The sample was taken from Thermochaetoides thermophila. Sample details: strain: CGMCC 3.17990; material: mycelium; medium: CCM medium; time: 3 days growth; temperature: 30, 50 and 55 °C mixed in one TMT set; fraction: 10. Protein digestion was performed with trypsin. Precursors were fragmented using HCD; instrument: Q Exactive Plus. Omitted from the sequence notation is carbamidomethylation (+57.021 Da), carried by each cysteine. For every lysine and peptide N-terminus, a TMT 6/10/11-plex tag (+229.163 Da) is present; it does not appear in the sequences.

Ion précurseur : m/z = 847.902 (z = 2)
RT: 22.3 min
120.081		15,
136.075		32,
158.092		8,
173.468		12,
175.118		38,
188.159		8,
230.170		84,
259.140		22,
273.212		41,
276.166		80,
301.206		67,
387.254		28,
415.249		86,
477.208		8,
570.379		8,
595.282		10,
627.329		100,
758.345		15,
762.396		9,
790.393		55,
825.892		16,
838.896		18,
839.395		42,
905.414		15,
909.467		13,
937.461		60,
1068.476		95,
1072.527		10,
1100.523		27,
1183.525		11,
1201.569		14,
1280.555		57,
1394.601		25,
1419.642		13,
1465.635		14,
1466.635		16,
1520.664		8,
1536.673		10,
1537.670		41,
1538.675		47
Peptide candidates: {"ANPDYFYTW[Dioxidation]TR": "90%"}
Mods: dioxidation on W9
Calculated monoisotopic mass: 1693.7939 Da
Backbone bonds with an ion: 9 of 10
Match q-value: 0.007
Organism: Chaetomium thermophilum
Measured neutral mass: 1693.789 Da
Order taken from the database: P3-D4
Annotation:
120.081		15 <immonium F>,
136.075		32 <immonium Y>,
158.092		8 <y1-NH3>,
173.468		12 <unassigned>,
175.118		38 <y1>,
188.159		8 <unassigned>,
230.170		84 <whole tag>,
259.140		22 <y2-NH3>,
273.212		41 <a1>,
276.166		80 <y2>,
301.206		67 <b1>,
387.254		28 <a2>,
415.249		86 <b2>,
477.208		8 <y3-NH3>,
570.379		8 <unassigned>,
595.282		10 <y4>,
627.329		100 <b4>,
758.345		15 <y5>,
762.396		9 <a5>,
790.393		55 <b5>,
825.892		16 <unassigned>,
838.896		18 <parent-H2O++>,
839.395		42 <parent-NH3++>,
905.414		15 <y6>,
909.467		13 <a6>,
937.461		60 <b6>,
1068.476		95 <y7>,
1072.527		10 <a7>,
1100.523		27 <b7>,
1183.525		11 <unassigned>,
1201.569		14 <b8>,
1280.555		57 <y9>,
1394.601		25 <y10>,
1419.642		13 <b9>,
1465.635		14 <unassigned>,
1466.635		16 <unassigned>,
1520.664		8 <unassigned>,
1536.673		10 <unassigned>,
1537.670		41 <unassigned>,
1538.675		47 <unassigned>